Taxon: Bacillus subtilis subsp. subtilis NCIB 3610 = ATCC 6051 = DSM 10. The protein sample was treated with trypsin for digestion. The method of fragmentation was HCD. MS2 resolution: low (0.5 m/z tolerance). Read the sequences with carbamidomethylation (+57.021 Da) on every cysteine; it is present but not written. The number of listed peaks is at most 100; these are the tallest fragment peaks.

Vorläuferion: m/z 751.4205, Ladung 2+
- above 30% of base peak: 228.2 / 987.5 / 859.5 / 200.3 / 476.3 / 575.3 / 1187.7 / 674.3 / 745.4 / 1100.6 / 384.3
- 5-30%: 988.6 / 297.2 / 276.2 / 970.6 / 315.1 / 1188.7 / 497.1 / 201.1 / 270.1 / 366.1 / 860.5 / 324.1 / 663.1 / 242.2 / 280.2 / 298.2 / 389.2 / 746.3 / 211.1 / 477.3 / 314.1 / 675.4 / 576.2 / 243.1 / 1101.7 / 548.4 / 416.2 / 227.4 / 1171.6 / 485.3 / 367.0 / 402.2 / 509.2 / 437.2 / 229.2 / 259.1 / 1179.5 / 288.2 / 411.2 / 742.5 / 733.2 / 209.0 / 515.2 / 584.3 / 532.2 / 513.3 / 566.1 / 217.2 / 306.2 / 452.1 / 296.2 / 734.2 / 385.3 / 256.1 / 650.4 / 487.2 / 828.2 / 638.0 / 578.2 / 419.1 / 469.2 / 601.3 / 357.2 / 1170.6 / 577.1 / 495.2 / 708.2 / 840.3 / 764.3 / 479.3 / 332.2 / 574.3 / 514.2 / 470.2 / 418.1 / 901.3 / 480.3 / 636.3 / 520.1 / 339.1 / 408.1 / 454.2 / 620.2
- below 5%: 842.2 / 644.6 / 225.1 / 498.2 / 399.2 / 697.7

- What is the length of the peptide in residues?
  Residue count: 14.

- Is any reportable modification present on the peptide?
  No reportable modification.

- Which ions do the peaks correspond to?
  200.3: a2
211.1: b2-NH3
228.2: b2
259.1: y2-NH3
276.2: y2
297.2: b3-H2O
315.1: b3
384.3: b4-H2O
389.2: y3
402.2: b4
476.3: y4
477.3: y4+i
487.2: a5
497.1: b5-H2O
515.2: b5
575.3: y5
576.2: y5+i
674.3: y6
675.4: y6+i
745.4: y7
746.3: y7+i
859.5: y8
860.5: y8+i
970.6: y9-NH3
987.5: y9
988.6: y9+i
1100.6: y10
1101.7: y10+i
1170.6: y11-NH3
1187.7: y11
1188.7: y11+i

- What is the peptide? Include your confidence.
  * NISSLQNAVVSITR: confident, 99%

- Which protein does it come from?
  N-acetylcysteine deacetylase (scmP, P54955), residues 220 to 233.

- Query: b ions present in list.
  b2, b3, b4 and b5.